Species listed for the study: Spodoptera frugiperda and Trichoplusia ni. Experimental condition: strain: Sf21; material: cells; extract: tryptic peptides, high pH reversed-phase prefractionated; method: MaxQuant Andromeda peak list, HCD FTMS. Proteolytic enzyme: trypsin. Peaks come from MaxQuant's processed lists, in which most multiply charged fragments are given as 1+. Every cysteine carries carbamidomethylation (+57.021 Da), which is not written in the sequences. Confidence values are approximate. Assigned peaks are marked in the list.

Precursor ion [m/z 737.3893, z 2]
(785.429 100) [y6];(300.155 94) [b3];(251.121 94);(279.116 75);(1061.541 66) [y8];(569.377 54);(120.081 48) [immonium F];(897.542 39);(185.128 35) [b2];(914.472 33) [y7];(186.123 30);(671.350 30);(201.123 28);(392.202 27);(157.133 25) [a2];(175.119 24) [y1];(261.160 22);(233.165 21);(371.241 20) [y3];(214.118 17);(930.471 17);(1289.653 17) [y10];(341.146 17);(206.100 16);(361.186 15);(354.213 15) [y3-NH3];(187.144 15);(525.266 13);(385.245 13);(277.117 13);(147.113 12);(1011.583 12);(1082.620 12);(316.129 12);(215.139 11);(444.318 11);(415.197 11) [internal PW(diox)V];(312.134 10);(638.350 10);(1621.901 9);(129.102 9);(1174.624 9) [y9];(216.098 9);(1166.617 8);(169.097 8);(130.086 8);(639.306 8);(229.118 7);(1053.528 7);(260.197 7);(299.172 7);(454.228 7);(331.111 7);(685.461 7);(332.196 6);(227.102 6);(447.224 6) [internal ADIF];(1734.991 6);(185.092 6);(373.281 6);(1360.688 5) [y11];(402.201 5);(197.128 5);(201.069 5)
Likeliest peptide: IADIFEPW(diox)VPVR
Est. probability: 85%
Mods: dioxidation on W8
Theoretical neutral mass: 1472.7664 Da
Error: -1.6 ppm
Explained intensity: 39%
Bond coverage: 8 of 11
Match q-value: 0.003
Source protein: NADH dehydrogenase [ubiquinone] 1 subunit C2 (LOC118265258, A0A2H1W081)
Stretches of unproven order: P7-V9, P10-V11